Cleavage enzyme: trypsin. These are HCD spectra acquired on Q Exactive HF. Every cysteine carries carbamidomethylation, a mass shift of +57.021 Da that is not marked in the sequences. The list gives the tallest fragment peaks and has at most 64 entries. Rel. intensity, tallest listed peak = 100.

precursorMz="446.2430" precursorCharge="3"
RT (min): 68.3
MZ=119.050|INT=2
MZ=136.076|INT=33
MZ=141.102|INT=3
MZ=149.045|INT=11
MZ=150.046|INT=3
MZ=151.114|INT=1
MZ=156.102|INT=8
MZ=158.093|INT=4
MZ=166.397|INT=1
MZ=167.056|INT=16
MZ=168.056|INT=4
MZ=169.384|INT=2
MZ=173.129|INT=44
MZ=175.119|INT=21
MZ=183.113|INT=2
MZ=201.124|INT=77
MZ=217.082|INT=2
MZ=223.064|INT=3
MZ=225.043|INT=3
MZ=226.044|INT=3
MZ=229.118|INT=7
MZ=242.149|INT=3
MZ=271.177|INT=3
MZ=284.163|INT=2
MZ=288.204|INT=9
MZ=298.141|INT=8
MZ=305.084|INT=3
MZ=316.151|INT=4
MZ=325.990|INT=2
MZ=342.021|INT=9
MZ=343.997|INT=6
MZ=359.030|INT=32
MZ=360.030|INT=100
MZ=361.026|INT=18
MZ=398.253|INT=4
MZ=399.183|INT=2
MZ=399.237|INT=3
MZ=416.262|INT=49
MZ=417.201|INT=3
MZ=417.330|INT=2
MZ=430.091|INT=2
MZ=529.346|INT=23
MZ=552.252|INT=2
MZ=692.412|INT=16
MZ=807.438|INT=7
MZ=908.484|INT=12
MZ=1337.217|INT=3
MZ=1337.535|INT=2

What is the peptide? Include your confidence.
#1 DISLTDYIQIR | near certain

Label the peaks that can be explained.
y1	175.119
y2	288.204
y3	416.262
y4	529.346
y5	692.412
y6	807.438
y7	908.484
b2	229.118
b3	316.151
y1-NH3	158.093
y2-NH3	271.177
y3-H2O	398.253
y3-NH3	399.237
b3-H2O	298.141
a2	201.124
int TD	217.082
int IQ	242.149
int SLTD	417.201
imm Y	136.076